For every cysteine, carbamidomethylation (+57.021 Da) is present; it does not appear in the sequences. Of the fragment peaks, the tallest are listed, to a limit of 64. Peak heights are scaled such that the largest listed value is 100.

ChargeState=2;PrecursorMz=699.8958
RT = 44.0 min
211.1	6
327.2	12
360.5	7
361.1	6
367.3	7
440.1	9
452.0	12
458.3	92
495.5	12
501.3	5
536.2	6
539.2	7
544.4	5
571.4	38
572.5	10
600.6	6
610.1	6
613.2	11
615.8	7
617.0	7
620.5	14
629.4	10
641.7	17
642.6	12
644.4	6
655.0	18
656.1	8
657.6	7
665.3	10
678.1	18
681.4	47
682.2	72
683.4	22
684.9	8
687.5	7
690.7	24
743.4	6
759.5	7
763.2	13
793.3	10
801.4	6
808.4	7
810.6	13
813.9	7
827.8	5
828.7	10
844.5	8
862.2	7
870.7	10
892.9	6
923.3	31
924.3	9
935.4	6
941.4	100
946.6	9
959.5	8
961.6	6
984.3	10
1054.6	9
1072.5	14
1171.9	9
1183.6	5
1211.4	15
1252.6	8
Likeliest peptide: NLVLDTTAIPAE[+14.0157]K (0.85)
Modifications: methylation on E12; Formula: C62H107N15O21; Calculated monoisotopic mass: 1397.7766 Da; Matched intensity: 40%
Marked peaks:
  211.1 b2-17
  327.2 b3
  361.1 y3
  440.1 b4 or y4-18
  458.3 y4
  571.4 y5
  572.5 y5+i
  690.7 p-18^2
  743.4 y7
  810.6 b8-18
  828.7 b8
  844.5 y8
  941.4 b9
  959.5 y9
  1054.6 y10-18
  1072.5 y10
  1252.6 b12

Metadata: The sample originates from Verticillium longisporum. Conditions of this sample: strain: Vl43; material: culture supernatant (exoproteome); medium: simulated xylem medium; time: 4 days in test medium after 4 days pre-culture. Proteolytic enzyme: trypsin. Fragmentation was carried out by CID, with LTQ Orbitrap Velos as the instrument. Fragments were measured at unit resolution, so match them within 0.5 m/z.